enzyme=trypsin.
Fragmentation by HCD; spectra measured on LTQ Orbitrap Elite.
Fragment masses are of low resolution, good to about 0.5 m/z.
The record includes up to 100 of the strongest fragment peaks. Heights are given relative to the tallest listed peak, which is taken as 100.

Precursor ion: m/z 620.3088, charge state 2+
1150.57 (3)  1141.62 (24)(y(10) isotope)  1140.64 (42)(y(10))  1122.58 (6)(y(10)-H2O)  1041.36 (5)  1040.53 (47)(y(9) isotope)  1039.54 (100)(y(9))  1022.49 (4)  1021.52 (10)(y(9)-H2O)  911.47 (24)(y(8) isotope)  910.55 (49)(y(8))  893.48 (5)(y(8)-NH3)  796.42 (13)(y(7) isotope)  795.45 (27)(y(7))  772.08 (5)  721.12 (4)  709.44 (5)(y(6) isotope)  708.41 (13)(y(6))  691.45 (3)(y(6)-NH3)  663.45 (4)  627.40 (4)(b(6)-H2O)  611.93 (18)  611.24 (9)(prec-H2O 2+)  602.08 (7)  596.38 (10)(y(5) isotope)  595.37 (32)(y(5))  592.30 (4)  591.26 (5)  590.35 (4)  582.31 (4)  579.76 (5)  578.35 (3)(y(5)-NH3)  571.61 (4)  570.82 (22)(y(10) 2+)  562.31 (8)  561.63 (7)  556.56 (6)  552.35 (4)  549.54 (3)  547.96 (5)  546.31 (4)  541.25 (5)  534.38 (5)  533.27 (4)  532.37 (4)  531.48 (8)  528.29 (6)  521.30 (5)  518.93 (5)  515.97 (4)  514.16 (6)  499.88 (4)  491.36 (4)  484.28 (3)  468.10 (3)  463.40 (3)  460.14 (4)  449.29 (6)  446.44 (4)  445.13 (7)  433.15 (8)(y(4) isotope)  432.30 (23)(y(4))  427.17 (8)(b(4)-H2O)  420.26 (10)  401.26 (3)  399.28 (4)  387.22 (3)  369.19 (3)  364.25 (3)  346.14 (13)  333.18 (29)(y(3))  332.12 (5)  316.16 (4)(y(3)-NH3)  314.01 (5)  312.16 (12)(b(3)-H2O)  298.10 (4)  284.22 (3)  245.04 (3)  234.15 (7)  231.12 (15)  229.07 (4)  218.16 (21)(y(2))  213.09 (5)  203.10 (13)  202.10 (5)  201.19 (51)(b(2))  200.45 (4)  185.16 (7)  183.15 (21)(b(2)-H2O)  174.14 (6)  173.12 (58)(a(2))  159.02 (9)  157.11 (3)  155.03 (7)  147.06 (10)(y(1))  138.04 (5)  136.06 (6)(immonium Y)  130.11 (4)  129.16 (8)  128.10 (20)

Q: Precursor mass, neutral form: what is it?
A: Taking the proton mass 1.00728 off the m/z and then multiplying by 2 gives 1238.603 Da.

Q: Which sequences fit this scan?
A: VTEDSLYVDAK
Certainty: very high, 99%
Runners-up: nothing close

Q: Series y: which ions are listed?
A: y1, y2, y3, y4, y5, y6, y7, y8, y9 and y10.